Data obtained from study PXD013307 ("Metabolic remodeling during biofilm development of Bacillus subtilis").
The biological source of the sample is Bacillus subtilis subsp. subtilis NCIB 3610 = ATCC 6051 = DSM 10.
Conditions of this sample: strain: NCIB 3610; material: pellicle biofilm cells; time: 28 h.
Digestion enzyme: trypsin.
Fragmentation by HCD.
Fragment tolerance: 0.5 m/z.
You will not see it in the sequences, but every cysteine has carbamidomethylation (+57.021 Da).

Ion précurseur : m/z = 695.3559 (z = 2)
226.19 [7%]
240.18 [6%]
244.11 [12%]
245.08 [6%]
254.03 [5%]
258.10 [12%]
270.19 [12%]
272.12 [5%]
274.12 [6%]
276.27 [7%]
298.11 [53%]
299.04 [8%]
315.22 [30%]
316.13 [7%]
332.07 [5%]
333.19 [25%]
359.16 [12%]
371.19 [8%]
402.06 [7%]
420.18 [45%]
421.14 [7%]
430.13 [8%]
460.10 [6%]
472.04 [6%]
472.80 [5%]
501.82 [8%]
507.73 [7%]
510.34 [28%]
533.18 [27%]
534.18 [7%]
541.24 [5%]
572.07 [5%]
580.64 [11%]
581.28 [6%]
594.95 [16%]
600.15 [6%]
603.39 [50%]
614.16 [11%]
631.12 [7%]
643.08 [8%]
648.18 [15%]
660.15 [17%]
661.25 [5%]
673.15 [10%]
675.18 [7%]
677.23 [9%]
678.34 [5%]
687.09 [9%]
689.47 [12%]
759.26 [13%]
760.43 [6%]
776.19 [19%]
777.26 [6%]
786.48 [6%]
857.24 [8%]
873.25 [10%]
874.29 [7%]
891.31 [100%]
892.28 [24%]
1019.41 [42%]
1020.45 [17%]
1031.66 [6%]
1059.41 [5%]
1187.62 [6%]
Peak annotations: 258.10: y2-18, 333.19: y3, 371.19: b3, 402.06: y4-18, 420.18: y4, 421.14: y4+i, 510.34: y9^2, 533.18: y5, 534.18: y5+i, 603.39: y10^2, 614.16: b5, 631.12: y6-17, 648.18: y6, 660.15: y11^2, 687.09: p-17^2, 759.26: y7-17, 760.43: y7-17+i, 776.19: y7, 777.26: y7+i, 857.24: b7, 873.25: y8-18, 891.31: y8, 892.28: y8+i, 1019.41: y9, 1020.45: y9+i, 1187.62: y10-18
Likeliest peptide: AIWKDQDISGEK
ID confidence: 99%
Modified residues: none
Precursor error: +2.6 ppm
Matched intensity: 60%
Cleavages seen: 9 of 11
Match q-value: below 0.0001
Organism: Bacillus subtilis
Residues the ladder does not order: G10-K12